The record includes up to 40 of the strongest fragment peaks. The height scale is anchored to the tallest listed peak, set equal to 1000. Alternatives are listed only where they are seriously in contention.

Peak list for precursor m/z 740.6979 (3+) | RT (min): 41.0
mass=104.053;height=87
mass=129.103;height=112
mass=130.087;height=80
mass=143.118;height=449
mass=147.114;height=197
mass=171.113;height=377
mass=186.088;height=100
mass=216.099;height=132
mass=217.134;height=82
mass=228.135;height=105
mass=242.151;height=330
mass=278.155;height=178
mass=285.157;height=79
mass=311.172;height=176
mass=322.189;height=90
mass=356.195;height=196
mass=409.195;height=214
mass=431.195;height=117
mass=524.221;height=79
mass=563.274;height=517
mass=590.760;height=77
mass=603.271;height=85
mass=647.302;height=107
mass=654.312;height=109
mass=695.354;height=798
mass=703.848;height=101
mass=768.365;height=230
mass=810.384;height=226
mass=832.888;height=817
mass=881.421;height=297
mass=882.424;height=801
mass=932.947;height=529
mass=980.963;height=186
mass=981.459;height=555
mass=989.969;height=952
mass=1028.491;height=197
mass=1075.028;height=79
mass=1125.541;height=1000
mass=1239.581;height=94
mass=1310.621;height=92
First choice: AGINTVEELIQRNEEDMMK (prob. 99%)
Theoretical neutral mass: 2219.0562 Da
Error: +7.0 ppm
Share of listed intensity explained: 66%
Explained peaks: 989.97 [y16^2]; 832.89 [y13^2]; 882.42 [y14^2]; 981.46 [y16-17^2]; 932.95 [y15^2]; 143.12 [int. GI-28]; 171.11 [int. GI]; 242.15 [b3]; 768.37 [y12^2]; 409.20 [y3]; 1028.49 [b18-18^2]; 147.11 [y1]; 356.20 [b4]; 980.96 [y16-18^2]; 278.16 [y2]; 216.10 [int. NT]; 129.10 [y1-18]; 647.30 [y10^2]; 228.14 [int. IN]; 703.85 [y11^2]; 104.05 [imm(M)]; 130.09 [y1-17]; 1075.03 [y18^2]; 524.22 [y4]; 285.16 [int. GIN]; 590.76 [y9^2]

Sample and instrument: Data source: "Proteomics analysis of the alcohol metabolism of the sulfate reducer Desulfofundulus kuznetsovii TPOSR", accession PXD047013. Origin (species): Desulfofundulus sp. TPOSR. Sample conditions: strain: TPOSR (DSM 110707); genome: GCF_011393055.1; material: cells; treatment: lactate (20 mM) as electron donor; time: mid-exponential phase. Enzyme used for proteolysis: trypsin. Fragment spectra were generated by HCD and measured on Orbitrap Exploris 480.